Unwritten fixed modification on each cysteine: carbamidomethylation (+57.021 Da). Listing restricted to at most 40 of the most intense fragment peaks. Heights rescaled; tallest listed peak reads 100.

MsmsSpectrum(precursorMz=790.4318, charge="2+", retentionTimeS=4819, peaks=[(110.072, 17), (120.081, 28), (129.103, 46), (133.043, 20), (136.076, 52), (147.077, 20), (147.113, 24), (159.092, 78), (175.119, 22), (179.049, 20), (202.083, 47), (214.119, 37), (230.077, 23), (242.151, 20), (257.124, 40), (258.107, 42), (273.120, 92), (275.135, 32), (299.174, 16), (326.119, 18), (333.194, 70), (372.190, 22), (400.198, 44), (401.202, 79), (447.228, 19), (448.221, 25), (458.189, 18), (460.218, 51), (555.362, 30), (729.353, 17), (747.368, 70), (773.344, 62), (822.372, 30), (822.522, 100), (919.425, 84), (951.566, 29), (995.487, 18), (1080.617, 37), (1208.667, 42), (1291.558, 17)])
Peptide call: SNAVQEEPAVGPILR
Chance of being right: 99%
Modified residues: none | Elemental formula: C68H114N20O23 | Bonds covered: 8 of 14 | Protein's organism: Nematostella vectensis | Termini: one end was not made by the enzyme
Ion assignments:
  175.119 y1
  202.083 b2
  273.120 b3
  299.174 internal-AVQ
  372.190 b4
  555.362 y5
  822.522 y8
  951.566 y9
  1080.617 y10
  1208.667 y11

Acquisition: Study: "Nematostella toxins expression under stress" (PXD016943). Sampled organism(s): Nematostella vectensis. Recorded for this sample: material: whole polyps (3 females pooled); strain: North Carolina population; treatment: control (20 °C, normal conditions). Protein cleavage by trypsin. These are HCD spectra acquired on Q Exactive.